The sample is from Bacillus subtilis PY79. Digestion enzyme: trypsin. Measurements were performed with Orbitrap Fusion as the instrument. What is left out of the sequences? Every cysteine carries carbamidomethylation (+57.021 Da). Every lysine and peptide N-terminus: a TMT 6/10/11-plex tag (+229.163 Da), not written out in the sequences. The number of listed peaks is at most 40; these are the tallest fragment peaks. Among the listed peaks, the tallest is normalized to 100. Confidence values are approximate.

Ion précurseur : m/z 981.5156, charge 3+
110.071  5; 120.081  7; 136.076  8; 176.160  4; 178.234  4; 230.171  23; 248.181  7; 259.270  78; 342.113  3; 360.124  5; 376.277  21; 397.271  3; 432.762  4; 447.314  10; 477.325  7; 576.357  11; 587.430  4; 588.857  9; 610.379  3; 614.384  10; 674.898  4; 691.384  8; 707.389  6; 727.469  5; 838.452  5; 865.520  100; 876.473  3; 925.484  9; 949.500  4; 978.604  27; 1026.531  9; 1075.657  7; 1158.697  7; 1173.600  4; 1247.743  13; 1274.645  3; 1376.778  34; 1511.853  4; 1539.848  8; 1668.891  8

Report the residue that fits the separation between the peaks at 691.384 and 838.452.
Measured gap 147.068 versus residue mass 147.068: a match to phenylalanine (F).

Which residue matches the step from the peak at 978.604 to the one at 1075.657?
The separation is 97.053, consistent with proline (P) at residue mass 97.053.

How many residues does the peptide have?
The peptide is 19 residues long.

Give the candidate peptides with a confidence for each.
KYDIPTAEYETFTSFDEAK
Chance of being right: 0.99

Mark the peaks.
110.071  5 unknown; 120.081  7 immonium F; 136.076  8 immonium Y; 176.160  4 unknown; 178.234  4 unknown; 230.171  23 intact tag; 248.181  7 unknown; 259.270  78 unknown; 342.113  3 unknown; 360.124  5 unknown; 376.277  21 y1; 397.271  3 unknown; 432.762  4 unknown; 447.314  10 y2; 477.325  7 unknown; 576.357  11 y3; 587.430  4 b1; 588.857  9 b6++; 610.379  3 unknown; 614.384  10 unknown; 674.898  4 unknown; 691.384  8 y4; 707.389  6 unknown; 727.469  5 unknown; 838.452  5 y5; 865.520  100 b3; 876.473  3 b11-H2O++; 925.484  9 y6; 949.500  4 unknown; 978.604  27 b4; 1026.531  9 y7; 1075.657  7 b5; 1158.697  7 b6-H2O; 1173.600  4 y8; 1247.743  13 b7; 1274.645  3 y9; 1376.778  34 b8; 1511.853  4 a9; 1539.848  8 b9; 1668.891  8 b10

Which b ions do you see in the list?
b1, b3, b4, b5, b6, b7, b8, b9 and b10.

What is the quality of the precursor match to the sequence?
theoretical_mz=981.5141; error=+1.5 ppm.

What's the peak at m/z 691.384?
You are looking at y4 at m/z 691.384, which corresponds to the last 4 residues (DEAK), charge 1+.

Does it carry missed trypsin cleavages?
1: after K1.